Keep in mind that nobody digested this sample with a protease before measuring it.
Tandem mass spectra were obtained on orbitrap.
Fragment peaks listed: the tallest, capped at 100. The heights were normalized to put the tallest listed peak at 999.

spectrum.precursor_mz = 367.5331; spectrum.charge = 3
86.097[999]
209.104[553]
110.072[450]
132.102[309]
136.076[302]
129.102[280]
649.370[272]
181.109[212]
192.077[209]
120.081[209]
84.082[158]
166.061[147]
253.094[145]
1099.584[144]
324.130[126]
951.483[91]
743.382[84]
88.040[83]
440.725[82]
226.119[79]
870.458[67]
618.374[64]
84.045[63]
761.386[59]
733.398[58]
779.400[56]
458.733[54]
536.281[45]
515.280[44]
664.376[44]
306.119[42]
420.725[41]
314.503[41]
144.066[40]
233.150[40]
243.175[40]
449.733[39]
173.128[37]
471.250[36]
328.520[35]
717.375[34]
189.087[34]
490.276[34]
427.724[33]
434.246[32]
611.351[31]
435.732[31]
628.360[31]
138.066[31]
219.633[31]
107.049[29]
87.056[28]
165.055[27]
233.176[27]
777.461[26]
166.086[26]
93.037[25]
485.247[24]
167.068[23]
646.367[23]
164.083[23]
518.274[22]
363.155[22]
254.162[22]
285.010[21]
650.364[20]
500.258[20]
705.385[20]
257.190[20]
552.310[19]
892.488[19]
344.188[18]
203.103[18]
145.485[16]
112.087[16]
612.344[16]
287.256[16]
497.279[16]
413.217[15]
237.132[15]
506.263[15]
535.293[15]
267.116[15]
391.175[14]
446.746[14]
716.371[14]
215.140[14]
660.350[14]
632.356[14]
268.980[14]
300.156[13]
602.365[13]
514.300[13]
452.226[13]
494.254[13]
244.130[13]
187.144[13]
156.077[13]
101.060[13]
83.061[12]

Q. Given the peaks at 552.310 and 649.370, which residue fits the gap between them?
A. Measured gap 97.060 versus residue mass 97.053: a match to proline (P).

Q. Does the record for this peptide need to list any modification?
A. None to report.

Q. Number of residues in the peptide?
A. Its length is 9 residues.

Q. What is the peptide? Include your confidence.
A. AHDKPRYTL
Estimated confidence: 0.99

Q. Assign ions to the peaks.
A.
| m/z | ion |
|---|---|
| 84.082 | immonium K-NH3 |
| 86.097 | immonium L/I |
| 88.040 | immonium D |
| 110.072 | immonium H |
| 112.087 | immonium R-NH3 |
| 132.102 | y1 |
| 136.076 | immonium Y |
| 181.109 | a2 |
| 209.104 | b2 |
| 215.140 | y2-H2O |
| 233.150 | y2 |
| 244.130 | internal DK |
| 253.094 | internal HD |
| 254.162 | internal PR |
| 306.119 | b3-H2O |
| 324.130 | b3 |
| 344.188 | b6-H2O++ |
| 446.746 | y7++ |
| 452.226 | b4 |
| 485.247 | b8++ |
| 506.263 | y8-H2O++ |
| 515.280 | y8++ |
| 518.274 | internal PRYT |
| 535.293 | y4-NH3 |
| 552.310 | y4 |
| 649.370 | y5 |
| 705.385 | b6 |
| 777.461 | y6 |
| 892.488 | y7 |
| 951.483 | b8-H2O |

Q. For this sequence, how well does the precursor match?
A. Since the calculated m/z is 367.5331, the error works out to 0.0 ppm.